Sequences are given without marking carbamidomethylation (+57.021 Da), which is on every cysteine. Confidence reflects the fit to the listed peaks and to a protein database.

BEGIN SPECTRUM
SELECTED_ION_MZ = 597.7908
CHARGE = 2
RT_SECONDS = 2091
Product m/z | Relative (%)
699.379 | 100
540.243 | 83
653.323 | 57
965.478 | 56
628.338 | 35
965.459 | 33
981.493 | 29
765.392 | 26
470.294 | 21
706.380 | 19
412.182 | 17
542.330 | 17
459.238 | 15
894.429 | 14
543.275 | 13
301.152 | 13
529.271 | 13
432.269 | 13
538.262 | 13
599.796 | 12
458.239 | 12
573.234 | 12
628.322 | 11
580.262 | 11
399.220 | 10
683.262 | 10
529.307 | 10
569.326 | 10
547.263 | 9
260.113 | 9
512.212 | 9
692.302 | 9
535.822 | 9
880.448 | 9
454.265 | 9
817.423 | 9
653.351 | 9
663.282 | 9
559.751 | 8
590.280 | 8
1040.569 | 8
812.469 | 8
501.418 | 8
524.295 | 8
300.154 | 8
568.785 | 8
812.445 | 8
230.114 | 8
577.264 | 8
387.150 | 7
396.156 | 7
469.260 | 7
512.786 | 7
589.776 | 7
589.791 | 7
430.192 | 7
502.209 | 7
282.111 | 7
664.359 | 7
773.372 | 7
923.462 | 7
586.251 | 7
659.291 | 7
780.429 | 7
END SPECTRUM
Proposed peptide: TQAEFDAWVK, probability 99%
Mods: none; Formula: C55H79N13O17; Bond coverage: 7 of 9; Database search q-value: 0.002; Order not shown by the fragments: W8-K10
What each peak is: y3 +WVK (432.269); y6 +FDA (765.392); y7 +E (894.429); y8 +A (965.478); y9^2 +Q (547.263); b2 +TQ (230.114); b3 +A (301.152); b4 +E (430.192); b5 +F (577.264); b6 +D (692.302); y9-H2O^2 (538.262); b4-H2O (412.182)

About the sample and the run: Species sampled: Caulobacter vibrioides NA1000. Recorded for this sample: strain: NA1000; medium: PYE. Digestion enzyme: trypsin. Measurements were performed with timsTOF Pro as the instrument.